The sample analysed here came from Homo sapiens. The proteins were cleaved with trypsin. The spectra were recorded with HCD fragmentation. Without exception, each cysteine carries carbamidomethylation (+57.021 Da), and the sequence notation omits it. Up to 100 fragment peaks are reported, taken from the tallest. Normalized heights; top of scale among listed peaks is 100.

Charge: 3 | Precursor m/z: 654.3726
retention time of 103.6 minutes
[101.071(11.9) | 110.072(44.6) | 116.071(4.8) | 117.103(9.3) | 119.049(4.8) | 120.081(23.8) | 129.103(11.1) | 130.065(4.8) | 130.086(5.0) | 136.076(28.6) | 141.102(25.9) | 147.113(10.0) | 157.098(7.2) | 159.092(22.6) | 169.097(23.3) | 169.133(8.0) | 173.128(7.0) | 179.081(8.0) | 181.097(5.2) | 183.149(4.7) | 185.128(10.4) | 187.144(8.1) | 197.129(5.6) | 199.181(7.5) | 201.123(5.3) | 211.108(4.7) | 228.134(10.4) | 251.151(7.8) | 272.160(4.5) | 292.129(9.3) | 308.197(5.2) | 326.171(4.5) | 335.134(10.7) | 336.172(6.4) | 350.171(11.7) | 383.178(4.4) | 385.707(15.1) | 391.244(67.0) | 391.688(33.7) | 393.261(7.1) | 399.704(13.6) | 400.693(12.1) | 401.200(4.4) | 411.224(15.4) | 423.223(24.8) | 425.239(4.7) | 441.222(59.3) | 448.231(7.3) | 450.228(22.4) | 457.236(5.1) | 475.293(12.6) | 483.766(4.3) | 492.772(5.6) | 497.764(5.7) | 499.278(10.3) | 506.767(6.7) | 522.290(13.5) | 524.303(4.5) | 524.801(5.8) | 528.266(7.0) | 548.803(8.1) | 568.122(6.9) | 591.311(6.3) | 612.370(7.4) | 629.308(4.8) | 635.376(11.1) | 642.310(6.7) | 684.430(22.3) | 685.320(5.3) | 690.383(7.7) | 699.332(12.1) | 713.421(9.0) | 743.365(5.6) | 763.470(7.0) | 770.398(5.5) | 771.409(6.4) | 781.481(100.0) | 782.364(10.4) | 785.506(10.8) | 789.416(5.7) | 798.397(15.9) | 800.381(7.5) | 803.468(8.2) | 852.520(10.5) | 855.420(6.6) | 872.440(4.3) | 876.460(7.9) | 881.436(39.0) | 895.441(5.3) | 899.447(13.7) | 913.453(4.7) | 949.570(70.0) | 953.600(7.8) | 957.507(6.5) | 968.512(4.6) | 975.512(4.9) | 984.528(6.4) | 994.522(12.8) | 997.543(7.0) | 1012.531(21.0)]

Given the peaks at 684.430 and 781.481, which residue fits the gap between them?
Taking the difference yields 97.051, in agreement with proline (P), residue mass 97.053.

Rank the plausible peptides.
- VPGHHNGVTIPAPPLDVLK, 0.99

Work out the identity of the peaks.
{"110.072": "immonium H", "129.103": "y1-18", "130.086": "y1-17", "141.102": "int. PA-28", "147.113": "y1", "157.098": "int. GV", "169.097": "int. PA", "169.133": "a2", "173.128": "int. VT-28", "197.129": "b2", "201.123": "int. VT", "308.197": "int. PPL", "326.171": "int. PLD", "350.171": "b7^2+", "391.244": "y7^2+", "399.704": "b8^2+", "423.223": "int. PPLD", "425.239": "int. PLDV", "441.222": "b9-18^2+", "450.228": "b9^2+", "475.293": "y9^2+", "497.764": "b10-18^2+", "506.767": "b10^2+", "522.290": "int. PPLDV", "528.266": "b5", "591.311": "int. PAPPLD", "635.376": "int. PPLDVL", "642.310": "b6", "684.430": "y6", "699.332": "b7", "763.470": "y7-18", "781.481": "y7", "798.397": "b8", "852.520": "y8", "881.436": "b9-18", "899.447": "b9", "949.570": "y9", "994.522": "b10-18", "1012.531": "b10"}